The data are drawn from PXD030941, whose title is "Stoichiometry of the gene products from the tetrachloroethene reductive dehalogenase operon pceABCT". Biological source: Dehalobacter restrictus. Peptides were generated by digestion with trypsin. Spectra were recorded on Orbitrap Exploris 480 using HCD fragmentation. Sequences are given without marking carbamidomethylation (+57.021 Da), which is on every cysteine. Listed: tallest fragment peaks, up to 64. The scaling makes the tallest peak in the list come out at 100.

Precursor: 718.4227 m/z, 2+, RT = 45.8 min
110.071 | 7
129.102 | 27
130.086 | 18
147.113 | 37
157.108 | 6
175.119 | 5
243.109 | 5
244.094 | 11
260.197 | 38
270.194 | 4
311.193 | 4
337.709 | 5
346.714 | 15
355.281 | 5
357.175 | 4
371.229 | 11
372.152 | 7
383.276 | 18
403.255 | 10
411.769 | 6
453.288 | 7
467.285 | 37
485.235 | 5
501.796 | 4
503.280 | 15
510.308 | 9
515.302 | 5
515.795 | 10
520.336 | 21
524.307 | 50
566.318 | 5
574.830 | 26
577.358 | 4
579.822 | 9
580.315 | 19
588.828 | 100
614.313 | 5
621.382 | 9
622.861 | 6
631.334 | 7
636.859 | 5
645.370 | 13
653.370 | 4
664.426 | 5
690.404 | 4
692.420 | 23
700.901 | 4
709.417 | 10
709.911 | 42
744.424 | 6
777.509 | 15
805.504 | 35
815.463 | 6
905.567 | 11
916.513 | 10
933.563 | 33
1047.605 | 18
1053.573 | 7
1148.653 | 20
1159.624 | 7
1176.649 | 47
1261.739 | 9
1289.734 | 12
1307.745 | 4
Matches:
1. RIIHTALQNELK (0.99)
Modified residues: none
Molecular formula: C63H110N20O18
Calculated monoisotopic mass: 1434.8307 Da
Mass error: +0.1 ppm
Bonds covered: 10 of 11
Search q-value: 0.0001
From protein: RNA-binding protein KhpB (khpB, A0A857DMK8)
Position in protein: 176-187
Residues the ladder does not order: R1-I2
Peak annotations: 110.071 is immonium H; 129.102 is y1-H2O; 130.086 is y1-NH3; 147.113 is y1; 243.109 is internal QN; 244.094 is internal NE; 260.197 is y2; 270.194 is b2; 337.709 is b6-H2O++; 346.714 is b6++; 355.281 is a3; 357.175 is internal NEL; 371.229 is y3-H2O; 372.152 is internal QNE; 383.276 is b3; 403.255 is b7++; 467.285 is b8++; 485.235 is internal LQNE; 503.280 is y4; 515.302 is b9-H2O++; 515.795 is b9-NH3++; 520.336 is b4; 524.307 is b9++; 574.830 is y10-H2O++; 579.822 is b10-H2O++; 580.315 is b10-NH3++; 588.828 is b10++; 614.313 is y5-NH3; 621.382 is b5; 636.859 is b11-NH3++; 645.370 is b11++; 664.426 is a6; 692.420 is b6; 709.417 is p-H2O++; 709.911 is p-NH3++; 744.424 is y6; 777.509 is a7; 805.504 is b7; 815.463 is y7; 905.567 is a8; 916.513 is y8; 933.563 is b8; 1047.605 is b9; 1053.573 is y9; 1148.653 is a10; 1159.624 is b10-NH3; 1176.649 is b10; 1261.739 is a11; 1289.734 is b11